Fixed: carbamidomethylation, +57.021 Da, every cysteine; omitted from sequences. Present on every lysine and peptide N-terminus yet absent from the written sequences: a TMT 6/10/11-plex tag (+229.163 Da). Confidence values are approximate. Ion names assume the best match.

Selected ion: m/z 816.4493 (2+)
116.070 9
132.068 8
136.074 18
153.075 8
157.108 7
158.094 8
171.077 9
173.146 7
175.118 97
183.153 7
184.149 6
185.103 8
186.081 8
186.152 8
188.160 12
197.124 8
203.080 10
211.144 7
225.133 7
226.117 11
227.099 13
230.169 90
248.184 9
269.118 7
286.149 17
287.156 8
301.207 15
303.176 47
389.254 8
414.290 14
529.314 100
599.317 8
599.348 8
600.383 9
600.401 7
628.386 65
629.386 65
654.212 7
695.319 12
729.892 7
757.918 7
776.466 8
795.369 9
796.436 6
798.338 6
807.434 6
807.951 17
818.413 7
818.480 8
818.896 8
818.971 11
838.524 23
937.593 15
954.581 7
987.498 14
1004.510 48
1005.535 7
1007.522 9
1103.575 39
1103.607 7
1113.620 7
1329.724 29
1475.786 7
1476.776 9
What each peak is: 136.074 (immonium Y), 157.108 (y1-H2O), 158.094 (y1-NH3), 175.118 (y1), 211.144 (int(PI)), 230.169 (intact tag), 286.149 (y2-NH3), 301.207 (b1), 303.176 (y2), 414.290 (b2), 529.314 (b3), 628.386 (b4), 695.319 (y5), 807.434 (precursor-H2O++), 807.951 (precursor-NH3++), 838.524 (b6), 937.593 (b7), 987.498 (y8-NH3), 1004.510 (y8), 1103.575 (y9), 1329.724 (b10)
Top candidate: ALDVPIVNYDQR - 99%
Elemental formula: C70[13C]4H119N18[15N]O22; Cleavages seen: 8 of 11; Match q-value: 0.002; Termini: one end was not made by the enzyme

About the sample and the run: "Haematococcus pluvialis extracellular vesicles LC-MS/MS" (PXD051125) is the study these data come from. The study profiles the proteins of extracellular vesicles isolated from the culture medium of the microalga Haematococcus pluvialis at three growth stages (green vegetative motile, green nonmotile, red nonmotile cyst), grown under high light and sodium acetate stress. Two biological replicates per stage were TMT-labelled, pooled, and fractionated by HPLC before LC-MS/MS. Protease used: trypsin.